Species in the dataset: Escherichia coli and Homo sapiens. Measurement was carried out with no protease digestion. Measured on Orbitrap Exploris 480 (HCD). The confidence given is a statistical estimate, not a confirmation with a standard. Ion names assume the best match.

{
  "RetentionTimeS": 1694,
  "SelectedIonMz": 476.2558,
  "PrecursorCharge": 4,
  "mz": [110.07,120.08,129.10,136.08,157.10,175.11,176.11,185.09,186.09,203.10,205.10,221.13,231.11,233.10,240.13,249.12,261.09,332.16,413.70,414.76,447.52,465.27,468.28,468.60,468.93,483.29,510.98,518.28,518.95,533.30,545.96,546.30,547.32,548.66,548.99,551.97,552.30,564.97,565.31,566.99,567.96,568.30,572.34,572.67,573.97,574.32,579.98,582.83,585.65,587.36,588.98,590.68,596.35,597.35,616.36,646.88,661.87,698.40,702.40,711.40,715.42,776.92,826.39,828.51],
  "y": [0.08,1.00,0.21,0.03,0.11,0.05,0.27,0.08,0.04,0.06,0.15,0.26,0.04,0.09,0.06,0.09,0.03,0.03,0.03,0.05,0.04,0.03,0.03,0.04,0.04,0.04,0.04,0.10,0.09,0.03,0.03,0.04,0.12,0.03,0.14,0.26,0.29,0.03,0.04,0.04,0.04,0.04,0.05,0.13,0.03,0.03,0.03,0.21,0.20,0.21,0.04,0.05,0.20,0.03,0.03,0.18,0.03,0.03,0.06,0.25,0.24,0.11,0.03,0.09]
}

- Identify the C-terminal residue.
  Valine, i.e. V.

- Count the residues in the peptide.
  Length: 18 residues.

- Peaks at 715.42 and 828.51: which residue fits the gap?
  For a gap of 113.09, the match is leucine or isoleucine (L/I), with residue mass 113.08.

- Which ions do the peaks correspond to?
  587.36,y6
715.42,y7
828.51,y8
414.76,y8 2+
483.29,y9 2+
547.32,y11 2+
582.83,y12 2+
646.88,y13 2+
711.40,y14 2+
776.92,y15 2+
518.28,y15 3+
551.97,y16 3+
585.65,y17 3+
249.12,b2
698.40,y7-NH3
574.32,y12-NH3 2+
231.11,b2-H2O
332.16,b3-H2O
221.13,a2
175.11,int TT-CO
185.09,int TT-H2O
203.10,int TT
205.10,int TM-CO
233.10,int TM
261.09,int ME
110.07,H immonium
120.08,F immonium
552.30,y16 3+ M+1

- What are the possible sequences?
  FTTMEKAGAHLQGGAKRV
Assignment confidence: 99%

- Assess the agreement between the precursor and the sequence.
  Taking 476.2558 as the calculated m/z, the error equals 0.0 ppm.

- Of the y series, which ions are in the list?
  y6, y7, y8, y9, y11, y12, y13, y14, y15, y16 and y17.